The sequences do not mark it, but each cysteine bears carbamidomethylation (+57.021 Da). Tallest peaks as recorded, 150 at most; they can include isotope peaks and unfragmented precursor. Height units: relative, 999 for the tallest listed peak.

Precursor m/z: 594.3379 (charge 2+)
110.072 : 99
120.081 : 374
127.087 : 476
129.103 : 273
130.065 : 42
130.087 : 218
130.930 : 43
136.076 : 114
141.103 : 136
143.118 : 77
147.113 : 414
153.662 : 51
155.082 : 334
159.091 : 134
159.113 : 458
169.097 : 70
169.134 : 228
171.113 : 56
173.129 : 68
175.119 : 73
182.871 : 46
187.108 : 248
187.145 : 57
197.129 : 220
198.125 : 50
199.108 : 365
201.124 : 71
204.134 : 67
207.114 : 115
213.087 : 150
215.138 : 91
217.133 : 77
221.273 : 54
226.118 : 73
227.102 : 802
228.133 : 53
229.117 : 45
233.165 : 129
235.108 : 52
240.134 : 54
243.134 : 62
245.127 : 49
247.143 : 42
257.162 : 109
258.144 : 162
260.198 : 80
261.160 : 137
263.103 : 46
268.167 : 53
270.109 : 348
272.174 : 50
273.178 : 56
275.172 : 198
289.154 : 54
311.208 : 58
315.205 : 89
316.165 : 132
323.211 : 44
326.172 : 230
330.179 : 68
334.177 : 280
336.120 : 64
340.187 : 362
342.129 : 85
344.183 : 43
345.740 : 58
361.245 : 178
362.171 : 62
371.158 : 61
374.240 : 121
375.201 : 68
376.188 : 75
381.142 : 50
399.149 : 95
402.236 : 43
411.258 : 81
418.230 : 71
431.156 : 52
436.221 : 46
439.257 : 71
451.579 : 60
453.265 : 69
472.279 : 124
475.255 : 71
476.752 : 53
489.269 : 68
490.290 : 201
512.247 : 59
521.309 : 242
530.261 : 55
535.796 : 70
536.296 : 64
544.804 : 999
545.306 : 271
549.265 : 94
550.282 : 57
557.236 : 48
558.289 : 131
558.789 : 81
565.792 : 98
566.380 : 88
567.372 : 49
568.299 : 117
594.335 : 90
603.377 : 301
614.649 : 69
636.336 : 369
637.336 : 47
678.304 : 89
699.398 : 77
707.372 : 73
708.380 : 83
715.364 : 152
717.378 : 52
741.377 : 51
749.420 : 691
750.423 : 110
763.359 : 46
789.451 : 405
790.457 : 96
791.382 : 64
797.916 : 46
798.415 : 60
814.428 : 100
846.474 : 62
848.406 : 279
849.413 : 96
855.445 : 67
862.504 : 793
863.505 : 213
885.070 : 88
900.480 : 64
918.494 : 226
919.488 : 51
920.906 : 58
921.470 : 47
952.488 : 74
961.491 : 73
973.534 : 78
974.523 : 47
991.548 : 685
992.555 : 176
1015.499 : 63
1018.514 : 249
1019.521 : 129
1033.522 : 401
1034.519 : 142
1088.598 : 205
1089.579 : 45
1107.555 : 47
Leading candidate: VPEIIDFVQK (high)
Mods: none | Formula: C56H90N12O16 | Theoretical neutral mass: 1186.6598 Da | Organism: Saccharomyces cerevisiae | Observed mass: 1186.661 Da
Peak labels: 120.081 imm F | 129.103 y1-H2O | 130.087 y1-NH3 | 147.113 y1 | 169.134 a2 | 197.129 b2 | 257.162 y2-H2O | 258.144 y2-NH3 | 275.172 y2 | 326.172 b3 | 340.187 int PEI | 362.171 int DFV | 374.240 y3 | 375.201 int FVQ | 376.188 int IDF | 411.258 a4 | 439.257 b4 | 475.255 int IDFV | 489.269 int IIDF | 521.309 y4 | 535.796 y9-H2O++ | 536.296 y9-H2O++ isotope | 544.804 y9++ | 545.306 y9++ isotope | 568.299 int PEIID | 594.335 precursor++ | 636.336 y5 | 637.336 y5 isotope | 715.364 int PEIIDF | 749.420 y6 | 750.423 y6 isotope | 814.428 b7 | 862.504 y7 | 863.505 y7 isotope | 973.534 y8-H2O | 974.523 y8-NH3 | 991.548 y8 | 992.555 y8 isotope | 1088.598 y9

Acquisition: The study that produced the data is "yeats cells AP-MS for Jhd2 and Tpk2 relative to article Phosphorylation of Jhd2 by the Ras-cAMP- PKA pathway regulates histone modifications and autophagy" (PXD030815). Sample organism: Saccharomyces cerevisiae. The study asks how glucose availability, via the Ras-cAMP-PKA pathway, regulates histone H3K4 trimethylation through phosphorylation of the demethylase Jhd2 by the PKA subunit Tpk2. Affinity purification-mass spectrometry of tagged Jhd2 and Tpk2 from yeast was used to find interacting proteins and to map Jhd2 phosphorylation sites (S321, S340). Peptides were produced with trypsin as the protease. Mass spectrometer Q Exactive HF, fragmentation HCD.